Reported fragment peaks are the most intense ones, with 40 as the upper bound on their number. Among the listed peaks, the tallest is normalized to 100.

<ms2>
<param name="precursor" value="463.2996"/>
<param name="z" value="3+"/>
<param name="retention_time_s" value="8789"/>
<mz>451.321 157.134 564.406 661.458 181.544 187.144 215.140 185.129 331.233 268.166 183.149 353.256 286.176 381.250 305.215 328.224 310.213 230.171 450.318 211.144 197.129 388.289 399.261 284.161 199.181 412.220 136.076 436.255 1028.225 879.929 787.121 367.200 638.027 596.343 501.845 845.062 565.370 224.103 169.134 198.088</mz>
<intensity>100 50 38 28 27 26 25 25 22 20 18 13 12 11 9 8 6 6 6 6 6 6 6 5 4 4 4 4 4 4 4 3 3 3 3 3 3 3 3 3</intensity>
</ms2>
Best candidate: ALTLIAGSPLK(+304.21), probability 99%
Modified residues: a TMTpro tag on K11
Intensity explained: 78%
Backbone bonds with an ion: 6 of 10
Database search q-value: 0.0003
Order not fixed by the main ion series: A1-L2, I5-S8
Peak identities: 157.134 -> a_2; 183.149 -> internal PL-CO; 185.129 -> b_2; 187.144 -> internal LT-CO; 197.129 -> internal LT-H2O; 211.144 -> internal PL; 215.140 -> internal LT; 268.166 -> b_3-H2O; 286.176 -> b_3; 305.215 -> tag ion; 310.213 -> internal LTL-H2O; 328.224 -> internal LTL; 331.233 -> y_3++; 381.250 -> b_4-H2O; 399.261 -> b_4; 451.321 -> y_1; 564.406 -> y_2; 565.370 -> b_6-H2O; 661.458 -> y_3

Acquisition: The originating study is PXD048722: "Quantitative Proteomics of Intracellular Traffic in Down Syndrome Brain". The sample was taken from Mus musculus. Cortex synaptic (Triton-insoluble) fraction; urea/thiourea extraction, barocycler trypsin digestion, TMTpro 16plex labelling, high-pH reversed-phase fractionation with concatenation; nanoLC C18 on Orbitrap Eclipse with FAIMS (CV -45/-60/-75), HCD MS2. The sample: strain: Ts65Dn x B6C3F1 offspring; material: cerebral cortex synaptic fraction; extract: Triton-insoluble synaptic fraction. Cleaved with trypsin.